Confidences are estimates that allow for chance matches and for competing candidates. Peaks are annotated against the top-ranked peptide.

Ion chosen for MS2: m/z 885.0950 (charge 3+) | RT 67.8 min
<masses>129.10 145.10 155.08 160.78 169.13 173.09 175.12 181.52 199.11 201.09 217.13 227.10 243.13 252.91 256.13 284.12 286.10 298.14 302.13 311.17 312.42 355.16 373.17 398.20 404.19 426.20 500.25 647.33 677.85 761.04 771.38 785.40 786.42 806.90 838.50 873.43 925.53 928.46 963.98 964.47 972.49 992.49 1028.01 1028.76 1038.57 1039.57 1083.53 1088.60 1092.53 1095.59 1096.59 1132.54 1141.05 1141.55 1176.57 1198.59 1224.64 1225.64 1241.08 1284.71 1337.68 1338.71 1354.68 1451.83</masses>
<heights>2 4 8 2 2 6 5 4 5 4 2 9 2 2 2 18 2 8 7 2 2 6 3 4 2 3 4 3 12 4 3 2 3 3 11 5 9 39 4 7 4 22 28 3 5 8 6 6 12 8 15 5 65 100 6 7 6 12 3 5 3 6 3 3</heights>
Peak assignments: y1 175.12 | y6 647.33 | y9 972.49 | y11 1198.59 | y12 1354.68 | y12++ 677.85 | y17++ 928.46 | y18++ 963.98 | y19++ 992.49 | y20++ 1028.01 | y21++ 1092.53 | y22++ 1141.05 | y23++ 1176.57 | y24++ 1241.08 | b2 173.09 | b3 302.13 | b4 373.17 | y10-H2O 1083.53 | y22-NH3++ 1132.54 | b2-H2O 155.08 | b3-H2O 284.12 | b4-H2O 355.16 | a2 145.10 | internal-PE-CO 199.11 | internal-EA 201.09 | internal-PE 227.10 | internal-EAP 298.14 | internal-PEAGA 426.20 | y18++ M+1 964.47 | y22++ M+1 1141.55
Ranking: {"ATEAPEAGAPFAADRPEVPEC[Carbamidomethyl]AAGIR": "99%"}
PTMs: carbamidomethylation on C21 | Molecular formula: C113H177N33O39S | Intensity explained: 73% | Backbone bonds with an ion: 13 of 25 | Measured neutral mass: 2652.263 Da

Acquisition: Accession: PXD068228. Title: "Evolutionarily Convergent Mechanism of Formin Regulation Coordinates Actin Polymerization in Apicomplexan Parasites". The origin of the sample is Toxoplasma gondii ME49. Sample details: strain: ME49; extract: in-gel tryptic digest. Enzyme: trypsin. These spectra were measured on Orbitrap Eclipse.